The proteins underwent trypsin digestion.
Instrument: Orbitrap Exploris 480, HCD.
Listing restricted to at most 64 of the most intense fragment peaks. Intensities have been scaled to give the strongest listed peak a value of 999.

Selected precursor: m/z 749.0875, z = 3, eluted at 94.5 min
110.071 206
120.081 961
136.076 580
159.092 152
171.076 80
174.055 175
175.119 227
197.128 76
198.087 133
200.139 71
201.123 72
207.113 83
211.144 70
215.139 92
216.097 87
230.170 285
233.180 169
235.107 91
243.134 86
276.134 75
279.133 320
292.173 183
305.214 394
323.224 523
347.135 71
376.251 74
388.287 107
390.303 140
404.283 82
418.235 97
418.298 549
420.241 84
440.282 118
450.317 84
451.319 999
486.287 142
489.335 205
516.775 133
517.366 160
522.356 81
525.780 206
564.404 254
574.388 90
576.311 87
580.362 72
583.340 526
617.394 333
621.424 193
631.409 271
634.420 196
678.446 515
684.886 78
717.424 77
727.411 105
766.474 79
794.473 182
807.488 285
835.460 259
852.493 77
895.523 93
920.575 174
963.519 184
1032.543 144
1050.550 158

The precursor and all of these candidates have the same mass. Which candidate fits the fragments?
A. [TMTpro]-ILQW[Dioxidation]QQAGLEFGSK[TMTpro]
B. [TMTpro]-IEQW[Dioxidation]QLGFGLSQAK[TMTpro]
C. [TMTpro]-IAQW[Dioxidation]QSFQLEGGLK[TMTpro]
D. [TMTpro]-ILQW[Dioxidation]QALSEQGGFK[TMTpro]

C, i.e. [TMTpro]-IAQW[Dioxidation]QSFQLEGGLK[TMTpro].

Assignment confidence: 0.90
What each peak is:
| m/z | ion |
|---|---|
| 451.319 | y1 +K[TMTpro] |
| 564.404 | y2 +L |
| 621.424 | y3 +G |
| 678.446 | y4 +G |
| 807.488 | y5 +E |
| 920.575 | y6 +L |
| 418.298 | b1 +[TMTpro]-I |
| 489.335 | b2 +A |
| 617.394 | b3 +Q |
| 835.460 | b4 +W[Dioxidation] |
| 963.519 | b5 +Q |
| 1050.550 | b6 +S |
| 1032.543 | b6-H2O |
| 390.303 | a1 |
| 198.087 | int(QS-H2O) |
| 207.113 | int(SF-CO) |
| 215.139 | int(LE-CO) |
| 216.097 | int(QS) |
| 235.107 | int(SF) |
| 243.134 | int(LE) |
| 276.134 | int(FQ) |
| 347.135 | int(QW[Dioxidation]) |
| 120.081 | imm F |
| 159.092 | imm W |
| 305.214 | whole tag |